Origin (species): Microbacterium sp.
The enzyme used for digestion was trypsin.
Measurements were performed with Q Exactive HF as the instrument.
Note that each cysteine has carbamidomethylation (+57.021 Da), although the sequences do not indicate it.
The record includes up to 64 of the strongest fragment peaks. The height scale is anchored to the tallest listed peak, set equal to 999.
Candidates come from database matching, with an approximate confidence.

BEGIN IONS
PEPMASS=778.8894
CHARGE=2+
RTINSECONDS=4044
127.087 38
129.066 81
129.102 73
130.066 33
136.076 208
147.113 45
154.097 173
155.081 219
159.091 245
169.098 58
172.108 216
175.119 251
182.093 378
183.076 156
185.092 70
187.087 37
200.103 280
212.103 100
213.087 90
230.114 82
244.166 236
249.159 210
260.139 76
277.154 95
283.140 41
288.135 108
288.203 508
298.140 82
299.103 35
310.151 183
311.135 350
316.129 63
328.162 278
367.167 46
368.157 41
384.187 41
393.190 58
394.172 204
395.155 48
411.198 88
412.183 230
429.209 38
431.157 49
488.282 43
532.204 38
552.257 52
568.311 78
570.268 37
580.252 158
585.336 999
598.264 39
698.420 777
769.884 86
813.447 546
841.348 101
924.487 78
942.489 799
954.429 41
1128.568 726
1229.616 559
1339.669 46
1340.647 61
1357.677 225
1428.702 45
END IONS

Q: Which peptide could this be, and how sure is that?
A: QAQTWEDLPAEIR (prob. 0.99)

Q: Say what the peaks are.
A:
- y5+, 585.336
- y8+, 942.489
- y6+, 698.420
- y9+, 1128.568
- y10+, 1229.616
- y7+, 813.447
- y2+, 288.203
- b2-H2O+, 182.093
- b3-NH3+, 311.135
- b2+, 200.103
- b3+, 328.162
- y1+, 175.119
- imm. W, 159.091
- b4-NH3+, 412.183
- y11+, 1357.677
- a2+, 172.108
- b3-H2O+, 310.151
- b2-NH3+, 183.076
- internal TW, 288.135
- b7-H2O+, 841.348
- internal QT-H2O, 212.103
- b4-H2O+, 411.198
- p-H2O++, 769.884
- internal QT, 230.114
- internal PAE, 298.140
- y5-NH3+, 568.311
- y8-H2O+, 924.487
- internal TW-CO, 260.139
- internal WE, 316.129
- y11-NH3+, 1340.647
- internal PA, 169.098
- internal WED, 431.157
- y11-H2O+, 1339.669
- y12+, 1428.702
- y4+, 488.282
- b8-H2O+, 954.429
- b5-NH3+, 598.264
- b4+, 429.209
- internal TWED, 532.204

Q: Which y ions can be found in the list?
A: y1, y2, y4, y5, y6, y7, y8, y9, y10, y11 and y12.

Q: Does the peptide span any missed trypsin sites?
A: None.